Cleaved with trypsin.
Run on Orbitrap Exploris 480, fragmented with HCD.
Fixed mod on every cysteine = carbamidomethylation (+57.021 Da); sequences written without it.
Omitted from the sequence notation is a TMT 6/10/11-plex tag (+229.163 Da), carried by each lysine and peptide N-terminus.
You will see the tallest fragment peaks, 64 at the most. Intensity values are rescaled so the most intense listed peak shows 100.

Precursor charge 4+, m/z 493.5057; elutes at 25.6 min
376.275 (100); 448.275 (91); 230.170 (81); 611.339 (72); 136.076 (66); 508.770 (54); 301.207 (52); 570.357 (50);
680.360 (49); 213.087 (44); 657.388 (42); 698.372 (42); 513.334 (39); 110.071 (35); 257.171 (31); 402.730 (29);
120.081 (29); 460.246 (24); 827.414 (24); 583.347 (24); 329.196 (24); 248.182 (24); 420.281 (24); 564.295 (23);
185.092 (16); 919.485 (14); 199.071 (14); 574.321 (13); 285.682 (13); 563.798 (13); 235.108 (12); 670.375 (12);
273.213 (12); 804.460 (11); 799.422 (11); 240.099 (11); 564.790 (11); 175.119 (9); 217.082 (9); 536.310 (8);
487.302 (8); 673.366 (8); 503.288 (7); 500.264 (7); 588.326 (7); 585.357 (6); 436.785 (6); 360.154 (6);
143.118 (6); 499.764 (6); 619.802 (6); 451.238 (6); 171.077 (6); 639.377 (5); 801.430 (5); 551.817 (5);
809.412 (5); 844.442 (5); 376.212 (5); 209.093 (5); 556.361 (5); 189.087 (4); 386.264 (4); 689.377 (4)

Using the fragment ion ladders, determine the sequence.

Taking the precursor at m/z 493.5057 with its charge of 4+, we get a neutral mass of 1969.994 Da.

With water plus a proton (19.018) as the starting point, the y ladder from the C-terminus reads:
y1 376.275: +357.257 = K(+229.16)
y2 513.334: +137.059 = H
y3 570.357: +57.023 = G
y4 657.388: +87.031 = S
y5 804.460: +147.072 = F
y6 919.485: +115.025 = D
The whole peptide (MH+) lies 1051.52 above the last y ion, matching a gap of unknown composition

Stepping through the b ions from the N-terminus, beginning from a proton (1.007):
b1 301.207: +300.200 = A with the terminal +229.16
b2 448.275: +147.068 = F
b3 611.339: +163.064 = Y
b4 698.372: +87.033 = S
b5 827.414: +129.042 = E

From b 827.414, y 919.485 and the neutral mass: 225.11 = possibly P + Q

Sequence with mass gaps: AFYSE[225.11]DFSGHK.

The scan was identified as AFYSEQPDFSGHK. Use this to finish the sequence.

225.11: QP, 225.111 by calculation
Whole peptide: calculated 1969.994 Da, measured 1969.994.

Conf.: confident, 99%
Annotated peaks: 110.071 H immonium | 120.081 F immonium | 136.076 Y immonium | 185.092 int. PD-CO | 189.087 int. SE-CO | 199.071 int. SE-H2O | 213.087 int. PD | 217.082 int. SE | 230.170 intact tag | 235.108 int. FS | 257.171 y2 2+ | 273.213 a1 | 285.682 y3 2+ | 301.207 b1 | 329.196 y4 2+ | 360.154 int. PDF | 376.275 y1 | 402.730 y5 2+ | 420.281 a2 | 448.275 b2 | 451.238 y6-H2O 2+ | 460.246 y6 2+ | 499.764 y7-H2O 2+ | 500.264 y7-H2O 2+ isotope | 508.770 y7 2+ | 513.334 y2 | 563.798 y8-H2O 2+ | 570.357 y3 | 583.347 a3 | 611.339 b3 | 639.377 y4-H2O | 657.388 y4 | 670.375 a4 | 680.360 b4-H2O | 698.372 b4 | 799.422 a5 | 804.460 y5 | 827.414 b5 | 919.485 y6